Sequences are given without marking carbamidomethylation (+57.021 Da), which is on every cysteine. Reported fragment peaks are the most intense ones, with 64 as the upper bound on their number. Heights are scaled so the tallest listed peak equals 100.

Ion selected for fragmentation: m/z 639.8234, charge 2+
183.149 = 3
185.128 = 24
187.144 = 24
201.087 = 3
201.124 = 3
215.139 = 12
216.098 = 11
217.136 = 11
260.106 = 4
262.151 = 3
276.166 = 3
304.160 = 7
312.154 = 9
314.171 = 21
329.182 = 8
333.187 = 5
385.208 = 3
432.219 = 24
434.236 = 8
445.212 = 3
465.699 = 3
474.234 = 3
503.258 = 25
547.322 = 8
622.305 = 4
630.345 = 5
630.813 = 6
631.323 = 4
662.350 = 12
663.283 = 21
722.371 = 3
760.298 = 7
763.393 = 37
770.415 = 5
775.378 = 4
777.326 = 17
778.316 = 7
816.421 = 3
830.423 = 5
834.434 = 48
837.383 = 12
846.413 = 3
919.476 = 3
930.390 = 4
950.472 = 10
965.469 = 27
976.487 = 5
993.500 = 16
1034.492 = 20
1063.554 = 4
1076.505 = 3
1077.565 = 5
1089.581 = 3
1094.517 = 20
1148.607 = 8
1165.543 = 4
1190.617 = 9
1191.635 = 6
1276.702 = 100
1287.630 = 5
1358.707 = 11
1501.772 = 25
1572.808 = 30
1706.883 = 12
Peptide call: LAEMATDLTASR (very strong, 99%)
PTMs: none | Chemical formula: C52H91N15O20S | Precursor mass error: +2.9 ppm | Source protein: Acyl-CoA dehydrogenase/oxidase C-terminal domain-containing protein (NEMVEDRAFT_v1g97167, A7RXV6) | Location: 4-15 | Species: Nematostella vectensis | Precursor neutral mass: 1277.632 Da
Assignments: b2 185.128, y2 262.151, b3 314.171, y3 333.187, y4 434.236, b4 445.212, y9-H2O++ 474.234, y5 547.322, parent-H2O++ 630.813, y6 662.350, y7 763.393, y8-H2O 816.421, y8 834.434, y9 965.469, y10-H2O 1076.505, y10 1094.517, y11 1165.543

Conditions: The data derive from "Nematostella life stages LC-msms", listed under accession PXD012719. The sample is from Nematostella vectensis. Peptides were generated by digestion with trypsin. Acquisition instrument: Q Exactive. These are deconvoluted peaks, so an ion of higher charge, the precursor included, can appear at its 1+ m/z.